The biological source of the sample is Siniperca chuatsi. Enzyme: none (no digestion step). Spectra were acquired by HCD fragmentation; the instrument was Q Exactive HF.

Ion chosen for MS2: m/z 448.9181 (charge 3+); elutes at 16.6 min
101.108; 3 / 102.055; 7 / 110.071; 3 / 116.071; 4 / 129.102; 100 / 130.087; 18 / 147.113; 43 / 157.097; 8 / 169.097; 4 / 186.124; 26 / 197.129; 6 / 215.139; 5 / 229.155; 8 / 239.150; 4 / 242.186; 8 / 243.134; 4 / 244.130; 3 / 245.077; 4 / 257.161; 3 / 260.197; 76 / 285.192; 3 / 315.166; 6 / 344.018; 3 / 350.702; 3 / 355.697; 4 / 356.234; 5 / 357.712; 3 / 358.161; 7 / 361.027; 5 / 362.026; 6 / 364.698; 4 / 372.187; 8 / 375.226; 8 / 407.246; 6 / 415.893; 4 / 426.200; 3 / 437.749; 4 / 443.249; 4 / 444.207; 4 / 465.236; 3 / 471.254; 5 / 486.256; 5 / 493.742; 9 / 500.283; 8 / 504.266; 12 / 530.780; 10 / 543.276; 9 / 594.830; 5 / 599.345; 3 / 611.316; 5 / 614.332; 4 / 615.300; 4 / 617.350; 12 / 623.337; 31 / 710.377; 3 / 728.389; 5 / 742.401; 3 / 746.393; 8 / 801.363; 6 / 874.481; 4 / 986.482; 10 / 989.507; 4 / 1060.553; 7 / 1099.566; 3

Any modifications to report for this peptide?
No reportable modification.

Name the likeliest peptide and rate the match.
VGKADKEIEDLK (prob. 99%)

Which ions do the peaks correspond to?
101.108 is imm K, 102.055 is imm E, 129.102 is a2, 130.087 is y1-17, 147.113 is y1, 157.097 is b2, 186.124 is GK internal, 215.139 is EI-28 internal, 242.186 is y2-18, 243.134 is EI internal, 244.130 is DK internal, 245.077 is ED internal, 257.161 is GKA internal, 260.197 is y2, 285.192 is b3, 315.166 is KAD internal, 355.697 is b7-18(2+), 356.234 is b4, 358.161 is IED internal, 364.698 is b7(2+), 372.187 is GKAD internal, 375.226 is y3, 415.893 is y11(3+), 437.749 is y7(2+), 443.249 is precursor-17(3+), 444.207 is ADKE internal, 471.254 is b5, 486.256 is y4-18, 504.266 is y4, 530.780 is y9(2+), 543.276 is b10(2+), 594.830 is y10(2+), 599.345 is b6, 614.332 is y11-18(2+), 617.350 is y5, 623.337 is y11(2+), 710.377 is b7-18, 728.389 is b7, 746.393 is y6, 874.481 is y7, 989.507 is y8, 1060.553 is y9